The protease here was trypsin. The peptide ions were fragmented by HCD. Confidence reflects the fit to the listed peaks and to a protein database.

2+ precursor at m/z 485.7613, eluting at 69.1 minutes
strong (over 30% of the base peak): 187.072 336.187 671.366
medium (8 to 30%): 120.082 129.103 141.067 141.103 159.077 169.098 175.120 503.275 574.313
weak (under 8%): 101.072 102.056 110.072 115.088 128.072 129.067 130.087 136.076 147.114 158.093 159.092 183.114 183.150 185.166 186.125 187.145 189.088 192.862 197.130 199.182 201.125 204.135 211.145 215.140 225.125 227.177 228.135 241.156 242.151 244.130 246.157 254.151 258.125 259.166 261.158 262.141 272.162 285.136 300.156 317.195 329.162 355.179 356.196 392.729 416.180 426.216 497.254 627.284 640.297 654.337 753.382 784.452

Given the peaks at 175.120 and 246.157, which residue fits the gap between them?
Difference 71.037, in line with alanine (A) (residue mass 71.037).

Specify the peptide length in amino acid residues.
9 residues in total.

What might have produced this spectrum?
GELPAWAAR
Confidence in the match: very high

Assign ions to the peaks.
ion	m/z
y1	175.12
y2	246.16
y3	317.20
y4	503.28
y5	574.31
y6	671.37
y6++	336.19
y7	784.45
y7++	392.73
b2	187.07
b3	300.16
y1-NH3	158.09
a2	159.08
a3	272.16
int(PA-CO)	141.10
int(PA)	169.10
int(LP-CO)	183.15
int(LP)	211.15
int(AW)	258.13
int(AWA)	329.16
int(PAW)	355.18
int(PAWA)	426.22
int(PAWAA)	497.25
immonium E	102.06
immonium W	159.09

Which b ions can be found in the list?
b2 and b3.

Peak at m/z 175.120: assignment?
Ion: y1. m/z: 175.120. Corresponds to the last residue (R), charge 1+.

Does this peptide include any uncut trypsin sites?
None were missed.

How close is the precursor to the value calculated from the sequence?
Referenced to the computed m/z of 485.7589, the error is +5.0 ppm.